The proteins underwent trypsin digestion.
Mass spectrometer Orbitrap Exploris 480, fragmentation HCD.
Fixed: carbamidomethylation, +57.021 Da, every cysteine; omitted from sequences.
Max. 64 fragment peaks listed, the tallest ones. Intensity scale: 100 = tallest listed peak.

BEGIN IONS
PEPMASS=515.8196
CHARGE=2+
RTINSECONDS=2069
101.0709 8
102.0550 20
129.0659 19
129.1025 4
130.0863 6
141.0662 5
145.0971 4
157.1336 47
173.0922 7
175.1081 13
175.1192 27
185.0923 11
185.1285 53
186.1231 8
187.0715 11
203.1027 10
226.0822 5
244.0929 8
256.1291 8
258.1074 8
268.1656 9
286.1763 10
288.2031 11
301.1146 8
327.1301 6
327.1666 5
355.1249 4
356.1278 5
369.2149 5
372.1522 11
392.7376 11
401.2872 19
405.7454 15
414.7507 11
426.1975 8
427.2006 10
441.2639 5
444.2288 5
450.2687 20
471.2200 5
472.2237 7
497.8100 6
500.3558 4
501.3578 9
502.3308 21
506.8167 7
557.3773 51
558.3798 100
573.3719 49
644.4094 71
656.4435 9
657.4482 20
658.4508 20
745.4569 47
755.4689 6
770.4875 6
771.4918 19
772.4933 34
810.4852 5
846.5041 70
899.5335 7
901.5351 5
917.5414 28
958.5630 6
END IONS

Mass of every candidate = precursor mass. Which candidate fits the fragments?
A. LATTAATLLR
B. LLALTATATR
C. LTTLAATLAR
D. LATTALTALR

Answer A: LATTAATLLR.

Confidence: 90%
Fragment annotation: 175.1192 -> y1, 288.2031 -> y2, 401.2872 -> y3, 502.3308 -> y4, 573.3719 -> y5, 644.4094 -> y6, 745.4569 -> y7, 846.5041 -> y8, 917.5414 -> y9, 185.1285 -> b2, 286.1763 -> b3, 414.7507 -> y8-H2O++, 899.5335 -> y9-H2O, 450.2687 -> y9-H2O++, 268.1656 -> b3-H2O, 369.2149 -> b4-H2O, 157.1336 -> a2, 506.8167 -> prec-H2O++, 145.0971 -> int AT-CO, 173.0922 -> int AT, 175.1081 -> int TT-CO, 185.0923 -> int TT-H2O, 203.1027 -> int TT